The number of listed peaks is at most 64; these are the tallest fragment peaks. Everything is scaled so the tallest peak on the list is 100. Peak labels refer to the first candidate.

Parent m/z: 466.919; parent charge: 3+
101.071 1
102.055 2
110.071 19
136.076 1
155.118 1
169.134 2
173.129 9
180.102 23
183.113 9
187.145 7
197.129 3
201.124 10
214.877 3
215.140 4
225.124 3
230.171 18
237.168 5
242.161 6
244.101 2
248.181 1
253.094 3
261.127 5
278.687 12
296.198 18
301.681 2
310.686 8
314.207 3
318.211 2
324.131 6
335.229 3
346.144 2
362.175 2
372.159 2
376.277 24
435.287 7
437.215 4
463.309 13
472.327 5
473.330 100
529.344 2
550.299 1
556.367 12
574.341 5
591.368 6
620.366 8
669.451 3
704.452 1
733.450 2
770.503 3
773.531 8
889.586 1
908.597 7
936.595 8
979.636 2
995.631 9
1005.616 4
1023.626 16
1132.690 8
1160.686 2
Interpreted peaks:
  376.277 y_1
  463.309 y_2
  591.368 y_3
  253.094 b_2
  324.131 b_3
  437.215 b_4
  550.299 b_5
  574.341 y_3-NH3
  101.071 immonium Q
  102.055 immonium E
  110.071 immonium H
  230.171 tag ion
Possible peptides:
* DHALLEEQSK[+229.1629] | near certain
Mods: a TMT 6/10/11-plex tag on K10
Molecular formula: C57[13C]4H100N15[15N]O21
Calculated monoisotopic mass: 1397.7353 Da
Bonds covered: 7 of 9
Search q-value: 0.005
Protein: Alpha-actinin-4 (ACTN4, O43707)
Organism: Homo sapiens
Measured neutral mass: 1397.735 Da

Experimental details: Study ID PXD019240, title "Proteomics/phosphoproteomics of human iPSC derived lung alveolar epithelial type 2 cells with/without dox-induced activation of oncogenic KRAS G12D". This sample is of Homo sapiens origin. Sample conditions: strain: iPSC line with NKX2-1 GFP and SFTPC tdTomato reporters; material: iPSC-derived alveolar epithelial type 2 cells; genotype: doxycycline-inducible KRAS G12D in AAVS1; extract: whole proteome; tmt mix: doxycycline vs vehicle. Digestion protease: trypsin. Data were collected on Q Exactive HF-X. Where isotope peaks gave a fragment's charge, it was converted to its singly charged m/z.